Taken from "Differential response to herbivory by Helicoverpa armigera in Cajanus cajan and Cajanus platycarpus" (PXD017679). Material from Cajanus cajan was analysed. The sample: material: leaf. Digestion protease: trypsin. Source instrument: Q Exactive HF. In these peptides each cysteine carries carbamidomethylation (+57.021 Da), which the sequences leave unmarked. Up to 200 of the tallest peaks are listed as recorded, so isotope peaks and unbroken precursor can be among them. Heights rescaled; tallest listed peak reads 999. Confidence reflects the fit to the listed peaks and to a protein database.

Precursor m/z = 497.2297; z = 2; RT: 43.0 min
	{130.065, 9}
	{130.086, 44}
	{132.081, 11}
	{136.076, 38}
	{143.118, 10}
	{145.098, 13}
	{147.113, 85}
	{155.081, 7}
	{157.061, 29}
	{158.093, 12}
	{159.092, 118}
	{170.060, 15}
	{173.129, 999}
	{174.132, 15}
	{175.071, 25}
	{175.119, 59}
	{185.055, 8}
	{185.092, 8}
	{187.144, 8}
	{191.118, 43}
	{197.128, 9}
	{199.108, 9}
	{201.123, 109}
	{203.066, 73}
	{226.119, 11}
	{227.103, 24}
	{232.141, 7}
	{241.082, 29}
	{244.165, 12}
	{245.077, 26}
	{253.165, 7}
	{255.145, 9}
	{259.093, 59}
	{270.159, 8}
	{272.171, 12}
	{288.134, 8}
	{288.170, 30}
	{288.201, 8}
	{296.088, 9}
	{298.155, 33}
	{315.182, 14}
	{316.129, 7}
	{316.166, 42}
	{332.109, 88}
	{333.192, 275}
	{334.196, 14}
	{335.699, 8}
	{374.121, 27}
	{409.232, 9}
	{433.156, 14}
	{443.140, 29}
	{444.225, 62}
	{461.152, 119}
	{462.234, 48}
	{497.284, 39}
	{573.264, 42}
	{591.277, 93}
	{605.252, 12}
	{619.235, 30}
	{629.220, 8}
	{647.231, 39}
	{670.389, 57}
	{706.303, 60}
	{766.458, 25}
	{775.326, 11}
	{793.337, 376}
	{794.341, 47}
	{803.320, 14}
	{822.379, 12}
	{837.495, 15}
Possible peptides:
- SLSDEEWK, confident
Mods: none | Calculated monoisotopic mass: 992.4451 Da | Bonds covered: 6 of 7
Interpreted peaks: 147.113 y1, 333.192 y2, 462.234 y3, 591.277 y4, 706.303 y5, 793.337 y6, 201.123 b2, 130.086 y1-NH3, 315.182 y2-H2O, 316.166 y2-NH3, 444.225 y3-H2O, 573.264 y4-H2O, 775.326 y6-H2O, 173.129 a2, 175.071 internal-SD-CO, 185.055 internal-SD-H2O, 203.066 internal-SD, 241.082 internal-EE-H2O, 245.077 internal-DE, 259.093 internal-EE, 288.134 internal-EW-CO, 316.129 internal-EW, 332.109 internal-SDE, 374.121 internal-DEE, 461.152 internal-SDEE, 159.092 W immonium, 174.132 a2 13C, 334.196 y2 13C, 794.341 y6 13C